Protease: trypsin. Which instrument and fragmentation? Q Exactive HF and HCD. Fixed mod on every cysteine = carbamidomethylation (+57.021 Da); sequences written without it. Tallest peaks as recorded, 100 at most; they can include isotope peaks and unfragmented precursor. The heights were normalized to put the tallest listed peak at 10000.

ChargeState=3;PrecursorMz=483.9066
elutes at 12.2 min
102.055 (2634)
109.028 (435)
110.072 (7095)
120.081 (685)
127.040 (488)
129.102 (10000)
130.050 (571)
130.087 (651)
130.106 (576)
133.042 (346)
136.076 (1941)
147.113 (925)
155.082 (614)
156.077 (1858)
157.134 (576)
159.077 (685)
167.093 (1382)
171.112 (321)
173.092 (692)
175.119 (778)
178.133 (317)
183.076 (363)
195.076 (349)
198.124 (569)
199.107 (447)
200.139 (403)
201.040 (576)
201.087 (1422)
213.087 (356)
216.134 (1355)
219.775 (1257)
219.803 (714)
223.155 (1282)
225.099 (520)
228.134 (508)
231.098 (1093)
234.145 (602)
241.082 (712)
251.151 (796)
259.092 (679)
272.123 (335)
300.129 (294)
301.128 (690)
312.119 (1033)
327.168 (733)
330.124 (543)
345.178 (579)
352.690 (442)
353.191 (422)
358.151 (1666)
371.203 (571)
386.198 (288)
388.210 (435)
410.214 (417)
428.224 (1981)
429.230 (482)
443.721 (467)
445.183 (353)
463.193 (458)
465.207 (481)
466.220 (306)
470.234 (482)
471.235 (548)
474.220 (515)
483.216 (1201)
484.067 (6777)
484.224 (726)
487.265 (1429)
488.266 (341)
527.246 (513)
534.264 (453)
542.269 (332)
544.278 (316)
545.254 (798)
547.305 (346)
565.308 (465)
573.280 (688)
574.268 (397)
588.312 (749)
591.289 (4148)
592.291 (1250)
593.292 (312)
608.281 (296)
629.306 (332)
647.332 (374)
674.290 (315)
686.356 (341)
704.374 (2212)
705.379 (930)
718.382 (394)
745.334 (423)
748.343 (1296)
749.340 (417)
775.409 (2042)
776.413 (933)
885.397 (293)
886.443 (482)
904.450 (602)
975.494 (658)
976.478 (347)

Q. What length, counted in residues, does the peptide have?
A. It contains 12 residues.

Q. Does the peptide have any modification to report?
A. No, none.

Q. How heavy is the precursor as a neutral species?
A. 1448.698 Da = 3 × (m/z − 1.00728).

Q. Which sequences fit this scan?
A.
1. HINISHCTPNTR (firm)

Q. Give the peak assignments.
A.
H immonium	110.072
C(cam) immonium	133.042
y1	175.119
a2	223.155
b2	251.151
y4-NH3	470.234
y4	487.265
y4 13C	488.266
y9-H2O++	534.264
b5-H2O	547.305
b5	565.308
y5	588.312
y6	748.343
y6 13C	749.340
y7	885.397

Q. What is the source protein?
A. 26S protease regulatory subunit 8, putative (PF3D7_1248900, Q8I4U5), residues 132 to 143.

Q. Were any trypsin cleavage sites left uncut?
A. None were missed.

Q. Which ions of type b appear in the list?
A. b2 and b5.

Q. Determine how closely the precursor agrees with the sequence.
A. theoretical_mz=483.9054; error=+2.5 ppm.